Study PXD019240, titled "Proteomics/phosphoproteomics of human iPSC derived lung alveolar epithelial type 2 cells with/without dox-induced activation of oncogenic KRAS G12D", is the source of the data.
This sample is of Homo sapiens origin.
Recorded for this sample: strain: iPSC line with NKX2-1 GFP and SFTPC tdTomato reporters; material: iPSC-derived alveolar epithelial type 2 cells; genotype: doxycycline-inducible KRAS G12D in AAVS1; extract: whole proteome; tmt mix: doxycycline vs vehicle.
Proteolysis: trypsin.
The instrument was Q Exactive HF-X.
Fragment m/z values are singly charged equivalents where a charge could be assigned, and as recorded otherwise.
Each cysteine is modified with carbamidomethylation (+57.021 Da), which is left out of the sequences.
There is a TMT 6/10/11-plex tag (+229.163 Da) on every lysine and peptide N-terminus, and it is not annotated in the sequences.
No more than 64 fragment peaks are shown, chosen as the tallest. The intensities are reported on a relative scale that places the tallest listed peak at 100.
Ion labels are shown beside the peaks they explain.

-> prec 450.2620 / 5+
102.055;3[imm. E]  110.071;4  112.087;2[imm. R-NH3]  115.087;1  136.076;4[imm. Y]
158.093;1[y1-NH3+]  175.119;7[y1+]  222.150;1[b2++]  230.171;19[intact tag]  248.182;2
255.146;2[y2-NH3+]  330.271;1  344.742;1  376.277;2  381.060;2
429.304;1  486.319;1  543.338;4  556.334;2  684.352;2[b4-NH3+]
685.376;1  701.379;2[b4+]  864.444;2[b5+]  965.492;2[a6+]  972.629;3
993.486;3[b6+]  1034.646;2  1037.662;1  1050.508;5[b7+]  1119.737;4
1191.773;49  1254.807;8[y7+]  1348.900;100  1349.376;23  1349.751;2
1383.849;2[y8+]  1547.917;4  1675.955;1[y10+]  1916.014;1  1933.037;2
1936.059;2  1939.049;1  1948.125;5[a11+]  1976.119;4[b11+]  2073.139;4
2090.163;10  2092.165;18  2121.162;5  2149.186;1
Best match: GREEYEGPNKKPR, 90%
Formula: C90[13C]12H166N25[15N]3O28; Monoisotopic mass: 2246.2740 Da; Precursor error: -0.2 ppm; Share of listed intensity explained: 23%; Bond coverage: 8 of 12; From protein: Splicing factor, proline- and glutamine-rich (SFPQ, P23246); Species: Homo sapiens; Observed mass: 2246.274 Da